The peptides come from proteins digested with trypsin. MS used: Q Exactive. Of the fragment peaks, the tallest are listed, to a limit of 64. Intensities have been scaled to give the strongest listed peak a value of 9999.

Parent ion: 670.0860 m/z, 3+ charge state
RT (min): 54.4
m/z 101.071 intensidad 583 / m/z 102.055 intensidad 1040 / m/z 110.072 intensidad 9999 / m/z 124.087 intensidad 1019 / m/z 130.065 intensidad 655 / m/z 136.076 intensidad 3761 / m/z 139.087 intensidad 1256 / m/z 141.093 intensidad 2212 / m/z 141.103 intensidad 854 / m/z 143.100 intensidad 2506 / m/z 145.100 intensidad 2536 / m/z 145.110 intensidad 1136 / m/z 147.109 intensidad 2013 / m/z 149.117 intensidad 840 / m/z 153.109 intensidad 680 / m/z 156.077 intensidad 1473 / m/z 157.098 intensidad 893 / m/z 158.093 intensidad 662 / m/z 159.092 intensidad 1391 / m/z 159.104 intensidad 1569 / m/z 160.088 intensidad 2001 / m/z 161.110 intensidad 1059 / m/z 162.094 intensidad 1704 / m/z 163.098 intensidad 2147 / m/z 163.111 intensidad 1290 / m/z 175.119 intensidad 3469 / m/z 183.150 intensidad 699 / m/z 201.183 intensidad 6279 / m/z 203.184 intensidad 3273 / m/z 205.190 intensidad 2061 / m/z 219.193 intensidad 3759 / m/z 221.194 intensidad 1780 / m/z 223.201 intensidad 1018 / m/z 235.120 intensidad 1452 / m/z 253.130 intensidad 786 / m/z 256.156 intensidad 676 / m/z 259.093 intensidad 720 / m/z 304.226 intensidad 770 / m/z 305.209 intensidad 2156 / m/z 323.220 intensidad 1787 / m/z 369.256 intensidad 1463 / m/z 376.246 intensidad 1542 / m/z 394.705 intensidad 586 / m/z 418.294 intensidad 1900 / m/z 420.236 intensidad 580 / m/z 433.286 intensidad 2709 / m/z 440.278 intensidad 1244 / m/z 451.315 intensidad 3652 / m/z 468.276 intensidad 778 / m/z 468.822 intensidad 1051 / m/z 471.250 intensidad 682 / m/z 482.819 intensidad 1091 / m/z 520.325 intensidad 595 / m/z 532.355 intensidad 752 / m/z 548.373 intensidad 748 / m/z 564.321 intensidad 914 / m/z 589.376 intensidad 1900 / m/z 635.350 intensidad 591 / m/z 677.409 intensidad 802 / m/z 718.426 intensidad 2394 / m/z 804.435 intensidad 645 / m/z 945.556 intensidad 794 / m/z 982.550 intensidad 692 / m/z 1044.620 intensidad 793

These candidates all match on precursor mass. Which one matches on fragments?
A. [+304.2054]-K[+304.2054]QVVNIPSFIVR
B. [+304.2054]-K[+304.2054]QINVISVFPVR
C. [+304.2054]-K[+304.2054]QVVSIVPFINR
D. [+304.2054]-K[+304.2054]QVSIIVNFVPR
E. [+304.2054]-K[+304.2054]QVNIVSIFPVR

Option A, [+304.2054]-K[+304.2054]QVVNIPSFIVR.

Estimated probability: 0.99
Matched peaks: 175.119 = y(1), 718.426 = y(6), 945.556 = y(8), 1044.620 = y(9), 369.256 = b(1)²⁺, 433.286 = b(2)²⁺, 482.819 = b(3)²⁺, 532.355 = b(4)²⁺, 589.376 = b(5)²⁺, 158.093 = y(1)-NH3, 101.071 = Imm-Q, 305.209 = tag ion